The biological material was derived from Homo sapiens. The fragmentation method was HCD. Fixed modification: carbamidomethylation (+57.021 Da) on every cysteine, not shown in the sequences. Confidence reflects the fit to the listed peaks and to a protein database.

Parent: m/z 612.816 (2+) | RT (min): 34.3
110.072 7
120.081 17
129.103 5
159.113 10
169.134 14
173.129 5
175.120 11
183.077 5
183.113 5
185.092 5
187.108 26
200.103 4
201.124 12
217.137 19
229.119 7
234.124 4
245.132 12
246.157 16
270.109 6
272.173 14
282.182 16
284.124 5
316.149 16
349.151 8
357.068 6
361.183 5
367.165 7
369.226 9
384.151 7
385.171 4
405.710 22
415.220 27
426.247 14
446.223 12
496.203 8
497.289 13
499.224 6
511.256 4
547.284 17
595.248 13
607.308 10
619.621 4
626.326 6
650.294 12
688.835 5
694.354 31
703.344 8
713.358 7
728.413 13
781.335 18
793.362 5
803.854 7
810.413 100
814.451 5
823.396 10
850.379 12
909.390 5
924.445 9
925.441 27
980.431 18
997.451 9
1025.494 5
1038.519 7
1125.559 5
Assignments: 175.12 = y1 +R; 272.17 = y2 +P; 369.23 = y3 +P; 426.25 = y4 +G; 497.29 = y5 +A; 626.33 = y6 +E; 713.36 = y7 +S; 810.41 = y8 +P; 405.71 = y8++; 925.44 = y9 +D; 1038.52 = y10 +L; 1125.56 = y11 +S; 187.11 = b2 +VS; 415.22 = b4 +LD; 511.26 = y10-NH3++; 282.18 = b3-H2O; 159.11 = a2; 173.13 = SL-CO internal; 183.11 = SL-H2O internal; 185.09 = PS internal; 201.12 = SL internal; 229.12 = LD internal; 316.15 = SLD internal; 385.17 = PSEA internal
Best hit: VSLDPSEAGPPR
Assignment confidence: near certain, 99%
Calculated monoisotopic mass: 1223.6146 Da; Matched intensity: 49%; Cleavages seen: 11 of 11; Taxon: Homo sapiens; Neutral mass: 1223.617 Da